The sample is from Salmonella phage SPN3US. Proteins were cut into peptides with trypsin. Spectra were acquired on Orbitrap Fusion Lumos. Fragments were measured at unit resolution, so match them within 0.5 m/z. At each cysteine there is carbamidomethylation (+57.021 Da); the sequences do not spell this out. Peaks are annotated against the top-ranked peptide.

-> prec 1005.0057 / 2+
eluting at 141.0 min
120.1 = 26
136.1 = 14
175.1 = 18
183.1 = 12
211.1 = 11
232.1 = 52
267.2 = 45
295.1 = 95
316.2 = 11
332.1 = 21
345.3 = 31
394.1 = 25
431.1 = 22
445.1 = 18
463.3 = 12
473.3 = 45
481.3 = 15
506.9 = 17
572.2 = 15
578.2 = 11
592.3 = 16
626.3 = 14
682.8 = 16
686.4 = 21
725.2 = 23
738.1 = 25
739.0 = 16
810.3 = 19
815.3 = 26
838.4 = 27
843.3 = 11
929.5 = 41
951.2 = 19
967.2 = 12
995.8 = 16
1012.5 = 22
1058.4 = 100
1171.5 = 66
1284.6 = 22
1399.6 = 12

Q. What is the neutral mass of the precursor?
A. Using (m/z − 1.00728) × 2, the mass is 2007.997 Da.

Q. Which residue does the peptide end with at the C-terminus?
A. Residue: arginine (R).

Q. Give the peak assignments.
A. y1 (175.1) | y2 (232.1) | y3 (345.3) | y4 (473.3) | y5 (572.2) | y6 (686.4) | y7 (815.3) | y8 (929.5) | y9 (1058.4) | y10 (1171.5) | y11 (1284.6) | y12 (1399.6) | b2 (295.1) | b3 (394.1) | b4 (481.3) | b6 (725.2) | b7 (838.4) | b4-H2O (463.3) | b5-H2O (592.3) | a2 (267.2) | a7 (810.3) | precursor-H2O++ (995.8)

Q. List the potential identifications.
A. FFVSEDIIENENVQLGR
Match confidence: 99%

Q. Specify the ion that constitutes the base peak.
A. m/z 1058.4, ion y9, the last 9 residues (ENENVQLGR), charge 1+.

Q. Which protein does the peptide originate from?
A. Putative major capsid protein (SPN3US_0075, G5DEG8), residues 235 to 251.

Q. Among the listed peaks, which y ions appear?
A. y1, y2, y3, y4, y5, y6, y7, y8, y9, y10, y11 and y12.

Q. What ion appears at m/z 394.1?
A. m/z 394.1: b3, the first 3 residues (FFV), charge 1+.